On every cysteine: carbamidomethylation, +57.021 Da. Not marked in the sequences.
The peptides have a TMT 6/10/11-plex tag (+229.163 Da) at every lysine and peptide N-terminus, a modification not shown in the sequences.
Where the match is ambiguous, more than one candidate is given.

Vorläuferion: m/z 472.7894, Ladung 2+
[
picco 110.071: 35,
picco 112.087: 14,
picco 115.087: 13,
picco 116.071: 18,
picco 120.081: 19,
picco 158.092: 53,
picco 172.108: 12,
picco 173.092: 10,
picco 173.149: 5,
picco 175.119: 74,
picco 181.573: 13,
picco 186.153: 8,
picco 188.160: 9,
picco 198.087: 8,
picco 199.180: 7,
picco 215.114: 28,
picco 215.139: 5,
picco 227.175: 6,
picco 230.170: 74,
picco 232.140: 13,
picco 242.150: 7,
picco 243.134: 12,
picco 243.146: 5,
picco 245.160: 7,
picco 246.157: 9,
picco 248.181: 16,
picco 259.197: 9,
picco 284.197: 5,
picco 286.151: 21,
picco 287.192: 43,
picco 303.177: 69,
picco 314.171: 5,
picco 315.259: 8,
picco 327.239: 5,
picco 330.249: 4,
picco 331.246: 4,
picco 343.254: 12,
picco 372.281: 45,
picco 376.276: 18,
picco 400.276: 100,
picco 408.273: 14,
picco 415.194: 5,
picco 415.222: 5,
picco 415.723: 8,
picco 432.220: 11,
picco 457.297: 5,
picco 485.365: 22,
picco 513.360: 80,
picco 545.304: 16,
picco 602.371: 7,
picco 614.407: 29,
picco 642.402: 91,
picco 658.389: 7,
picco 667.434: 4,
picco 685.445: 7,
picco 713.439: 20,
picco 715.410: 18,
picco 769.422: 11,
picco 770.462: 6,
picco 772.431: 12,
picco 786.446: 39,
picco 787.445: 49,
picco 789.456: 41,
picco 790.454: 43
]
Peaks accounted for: 400.276 b(2)+ | 642.402 b(4)+ | 513.360 b(3)+ | 230.170 intact tag | 175.119 y(1)+ | 303.177 y(3)+ | 158.092 y(1)-NH3+ | 372.281 a(2)+ | 287.192 b(1)+ | 614.407 a(4)+ | 215.114 y(2)-NH3+ | 485.365 a(3)+ | 286.151 y(3)-NH3+ | 713.439 b(5)+ | 545.304 y(5)+ | 112.087 immonium R-NH3 | 232.140 y(2)+ | 243.134 internal-LE | 432.220 y(4)+ | 259.197 a(1)+ | 658.389 y(6)+ | 685.445 a(5)+ | 199.180 internal-LL-CO | 770.462 b(6)+ | 227.175 internal-LL | 314.171 internal-LEA | 215.139 internal-LE-CO | 415.194 y(4)-NH3+
Suggested sequence: GLLEAGR (99%)
Matched intensity: 63%; Bonds covered: 6 of 6; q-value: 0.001; From protein: Spectrin beta chain (Sptbn2, Q68FG2); Position in protein: 1230-1236; Species: Mus musculus; Neutral mass: 943.564 Da; Stretches of unproven order: none

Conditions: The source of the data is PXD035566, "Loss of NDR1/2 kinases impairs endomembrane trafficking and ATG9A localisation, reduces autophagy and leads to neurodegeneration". Taxonomy: Mus musculus. Experimental condition: strain: C57BL/6J background; material: hippocampus; time: postnatal day 20; extract: total proteome (phospho-enrichment flow-through), high-pH reversed-phase fraction; tmt mix: 5 control and 5 Ndr1/2 double knockout hippocampi; fraction: high-pH fraction 4. Enzyme used for proteolysis: trypsin. MS instrument: Orbitrap Eclipse | fragmentation: HCD.